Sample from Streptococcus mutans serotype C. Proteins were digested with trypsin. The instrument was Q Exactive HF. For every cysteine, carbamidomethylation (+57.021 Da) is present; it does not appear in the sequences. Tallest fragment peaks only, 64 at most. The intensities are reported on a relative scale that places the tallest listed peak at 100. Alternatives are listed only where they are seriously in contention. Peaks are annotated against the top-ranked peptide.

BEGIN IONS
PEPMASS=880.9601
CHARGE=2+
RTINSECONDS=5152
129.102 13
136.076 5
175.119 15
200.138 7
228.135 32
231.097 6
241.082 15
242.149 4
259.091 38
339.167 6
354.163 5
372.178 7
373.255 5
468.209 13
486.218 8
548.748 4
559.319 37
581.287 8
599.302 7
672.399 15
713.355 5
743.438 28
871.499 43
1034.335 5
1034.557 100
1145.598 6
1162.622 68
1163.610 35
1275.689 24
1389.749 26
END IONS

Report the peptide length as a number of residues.
It contains 15 residues.

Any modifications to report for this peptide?
Nope.

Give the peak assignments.
y1+ +R (175.119), y3+ +VV (373.255), y5+ +GE (559.319), y6+ +L (672.399), y7+ +A (743.438), y8+ +Q (871.499), y9+ +Y (1034.557), y10+ +Q (1162.622), y11+ +L (1275.689), y12+ +N (1389.749), b2+ +EE (259.091), b3+ +I (372.178), b4+ +N (486.218), b5+ +L (599.302), y10-NH3+ (1145.598), b2-H2O+ (241.082), b3-H2O+ (354.163), b4-H2O+ (468.209), b5-H2O+ (581.287), a2+ (231.097), int IN-CO (200.138), int IN (228.135), int LQ (242.149), Y immonium (136.076)

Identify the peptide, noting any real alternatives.
EEINLQYQALGEVVR, probability 99%

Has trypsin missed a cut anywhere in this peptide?
Missed sites: 0.